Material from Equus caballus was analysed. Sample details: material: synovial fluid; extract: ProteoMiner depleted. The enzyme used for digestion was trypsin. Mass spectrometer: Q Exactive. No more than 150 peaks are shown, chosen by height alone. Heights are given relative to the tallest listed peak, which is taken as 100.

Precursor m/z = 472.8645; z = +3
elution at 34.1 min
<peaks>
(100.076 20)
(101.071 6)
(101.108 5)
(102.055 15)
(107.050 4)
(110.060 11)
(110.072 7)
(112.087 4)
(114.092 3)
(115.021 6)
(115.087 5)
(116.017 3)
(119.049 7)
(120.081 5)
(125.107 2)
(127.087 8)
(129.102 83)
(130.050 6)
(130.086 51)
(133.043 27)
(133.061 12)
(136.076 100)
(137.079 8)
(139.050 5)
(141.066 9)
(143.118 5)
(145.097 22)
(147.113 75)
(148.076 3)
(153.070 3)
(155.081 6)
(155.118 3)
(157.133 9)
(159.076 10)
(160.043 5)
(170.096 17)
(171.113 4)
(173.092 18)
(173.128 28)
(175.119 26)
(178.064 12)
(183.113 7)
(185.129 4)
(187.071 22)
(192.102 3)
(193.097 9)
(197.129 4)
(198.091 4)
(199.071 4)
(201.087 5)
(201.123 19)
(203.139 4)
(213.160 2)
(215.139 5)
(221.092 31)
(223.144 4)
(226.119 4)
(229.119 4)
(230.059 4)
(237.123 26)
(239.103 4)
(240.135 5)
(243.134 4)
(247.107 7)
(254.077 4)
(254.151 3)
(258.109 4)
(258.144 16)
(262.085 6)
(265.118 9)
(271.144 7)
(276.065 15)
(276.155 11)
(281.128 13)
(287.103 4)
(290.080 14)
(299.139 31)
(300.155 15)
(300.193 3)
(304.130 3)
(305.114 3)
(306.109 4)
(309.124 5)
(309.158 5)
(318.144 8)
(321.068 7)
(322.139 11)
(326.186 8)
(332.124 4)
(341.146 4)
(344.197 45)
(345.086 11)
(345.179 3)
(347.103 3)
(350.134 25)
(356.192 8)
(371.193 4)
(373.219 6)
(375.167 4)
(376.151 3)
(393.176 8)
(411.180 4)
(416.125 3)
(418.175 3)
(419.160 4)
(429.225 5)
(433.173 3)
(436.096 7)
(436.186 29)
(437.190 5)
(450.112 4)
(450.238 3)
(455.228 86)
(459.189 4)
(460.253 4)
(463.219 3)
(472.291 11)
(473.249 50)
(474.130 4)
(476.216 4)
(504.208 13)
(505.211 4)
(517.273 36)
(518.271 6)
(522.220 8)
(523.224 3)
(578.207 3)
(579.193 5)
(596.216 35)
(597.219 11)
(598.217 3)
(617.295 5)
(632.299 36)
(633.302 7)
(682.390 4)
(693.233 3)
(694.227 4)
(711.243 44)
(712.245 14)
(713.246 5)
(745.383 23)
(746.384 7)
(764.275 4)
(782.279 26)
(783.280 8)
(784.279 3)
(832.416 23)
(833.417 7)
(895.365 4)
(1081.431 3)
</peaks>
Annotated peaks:
136.076,immonium Y
129.102,y1-H2O
147.113,y1
130.086,y1-NH3
711.243,y5
596.216,y4
436.186,y3
133.043,immonium C(cam)
782.279,y6
350.134,internal YGE
145.097,a2
173.092,b2
258.144,y2-H2O
102.055,immonium E
300.155,internal GEL
712.245,y5 13C
504.208,b5-H2O
322.139,internal TYG
597.219,y4 13C
276.155,y2
393.176,b4
318.144,b3-H2O
522.220,b5
137.079,immonium Y 13C
783.280,y6 13C
436.096,internal DC(cam)C(cam)
155.081,b2-H2O
437.190,y3 13C
617.295,b6-H2O
579.193,y4-NH3
101.108,immonium K
713.246,y5 13C2
450.112,internal C(cam)C(cam)E
895.365,y7
419.160,y3-NH3
375.167,b4-H2O
505.211,b5-H2O 13C
371.193,internal GELA
332.124,internal YGE-H2O
764.275,y6-H2O
304.130,internal TYG-H2O
347.103,internal ADC(cam)
598.217,y4 13C2
523.224,b5 13C
463.219,internal YGEL
693.233,y5-H2O
578.207,y4-H2O
1081.431,y9
784.279,y6 13C2
418.175,y3-H2O
Best candidate: ATYGELADC(cam)C(cam)EK
Conf.: secure, 99%
Other possibilities: -
Mass error: +1.4 ppm
Matched intensity: 44%
Protein match: Albumin (ALB, P35747)
Position in protein: 106-117
Order not fixed by the main ion series: A1-T2